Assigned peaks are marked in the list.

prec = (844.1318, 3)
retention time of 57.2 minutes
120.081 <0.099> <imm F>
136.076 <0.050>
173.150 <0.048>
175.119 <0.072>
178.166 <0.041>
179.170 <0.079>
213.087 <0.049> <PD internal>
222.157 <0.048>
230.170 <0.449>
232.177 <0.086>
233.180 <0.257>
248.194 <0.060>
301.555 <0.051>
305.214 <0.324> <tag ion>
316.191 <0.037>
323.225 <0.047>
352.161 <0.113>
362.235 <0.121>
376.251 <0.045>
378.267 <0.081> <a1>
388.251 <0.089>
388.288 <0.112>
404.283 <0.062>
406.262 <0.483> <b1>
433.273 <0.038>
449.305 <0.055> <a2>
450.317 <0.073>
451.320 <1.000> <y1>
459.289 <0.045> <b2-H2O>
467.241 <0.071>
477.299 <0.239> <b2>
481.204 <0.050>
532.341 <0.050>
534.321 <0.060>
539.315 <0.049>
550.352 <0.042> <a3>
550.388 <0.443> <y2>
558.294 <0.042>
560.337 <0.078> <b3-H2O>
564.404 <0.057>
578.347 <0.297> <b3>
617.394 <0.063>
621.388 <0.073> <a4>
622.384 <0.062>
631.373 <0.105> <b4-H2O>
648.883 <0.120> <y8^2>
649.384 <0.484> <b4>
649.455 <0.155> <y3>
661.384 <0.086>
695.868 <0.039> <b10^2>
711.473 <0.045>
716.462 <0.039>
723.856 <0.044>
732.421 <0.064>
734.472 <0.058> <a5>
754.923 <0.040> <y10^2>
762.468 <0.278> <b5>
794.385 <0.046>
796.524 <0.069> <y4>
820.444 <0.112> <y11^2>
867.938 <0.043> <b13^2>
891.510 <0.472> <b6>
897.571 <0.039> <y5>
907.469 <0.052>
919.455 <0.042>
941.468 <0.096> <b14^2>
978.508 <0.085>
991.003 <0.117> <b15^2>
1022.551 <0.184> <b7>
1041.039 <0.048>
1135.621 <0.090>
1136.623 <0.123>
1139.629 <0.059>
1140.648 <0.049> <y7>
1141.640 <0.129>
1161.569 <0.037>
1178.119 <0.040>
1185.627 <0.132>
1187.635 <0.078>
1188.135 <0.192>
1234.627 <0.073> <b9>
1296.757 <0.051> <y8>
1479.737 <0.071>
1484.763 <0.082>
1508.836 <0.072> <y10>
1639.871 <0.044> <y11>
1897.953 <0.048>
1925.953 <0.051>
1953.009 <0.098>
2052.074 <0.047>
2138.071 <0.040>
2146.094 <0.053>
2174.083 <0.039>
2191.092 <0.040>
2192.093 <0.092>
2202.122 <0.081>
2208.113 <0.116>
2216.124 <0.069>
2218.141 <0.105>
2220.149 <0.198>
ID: [TMTpro]-TATALEMPDRENTFVVK[TMTpro]
Assignment confidence: confident
Alternative assignments: none close
Monoisotopic mass: 2529.3758 Da
Precursor mass error: -0.9 ppm
Share of listed intensity explained: 54%
Bonds covered: 14 of 16
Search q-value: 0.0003
Neutral mass: 2529.374 Da
Residues whose order the peaks leave open: P8-D9, E11-N12
Apparently also in the isolation window: [TMTpro]-SESGELAFIK[TMTpro], 2+, precursor 844.99. Ions: 564.40 -> y2 | 711.47 -> y3 | 794.39 -> b5 | 907.47 -> b6 | 978.51 -> b7

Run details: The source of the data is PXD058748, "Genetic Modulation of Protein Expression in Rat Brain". The specimen is from Rattus norvegicus. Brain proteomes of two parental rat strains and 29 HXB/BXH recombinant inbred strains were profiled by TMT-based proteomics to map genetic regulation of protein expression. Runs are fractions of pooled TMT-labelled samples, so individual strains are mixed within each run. The protein sample was treated with trypsin for digestion. Fragmentation: HCD; instrument: Orbitrap Fusion.